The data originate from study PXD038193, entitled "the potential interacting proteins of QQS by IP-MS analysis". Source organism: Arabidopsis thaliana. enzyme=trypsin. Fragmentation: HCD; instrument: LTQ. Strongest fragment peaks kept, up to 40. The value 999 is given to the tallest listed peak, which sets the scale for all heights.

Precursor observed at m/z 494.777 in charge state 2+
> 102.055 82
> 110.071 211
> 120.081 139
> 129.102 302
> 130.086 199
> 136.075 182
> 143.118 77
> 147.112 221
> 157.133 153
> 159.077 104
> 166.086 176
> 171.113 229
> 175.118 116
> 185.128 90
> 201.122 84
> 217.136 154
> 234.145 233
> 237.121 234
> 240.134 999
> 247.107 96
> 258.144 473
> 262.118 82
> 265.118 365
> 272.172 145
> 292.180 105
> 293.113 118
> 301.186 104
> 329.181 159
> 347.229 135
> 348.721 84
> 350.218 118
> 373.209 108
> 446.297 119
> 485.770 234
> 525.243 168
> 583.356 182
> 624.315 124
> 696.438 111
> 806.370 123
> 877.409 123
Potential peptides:
1) EYLHVLSK [99%]
Backbone bonds with an ion: 6 of 7
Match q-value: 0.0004
Neutral mass: 987.539 Da
Peak labels:
y1	147.112
y2	234.145
y3	347.229
y4	446.297
y5	583.356
y5++	292.180
y6	696.438
y6++	348.721
b2	293.113
y1-H2O	129.102
y1-NH3	130.086
b4-H2O	525.243
b5-H2O	624.315
a1	102.055
a2	265.118
p-H2O++	485.770
internal LHV	350.218
H immonium	110.071
Y immonium	136.075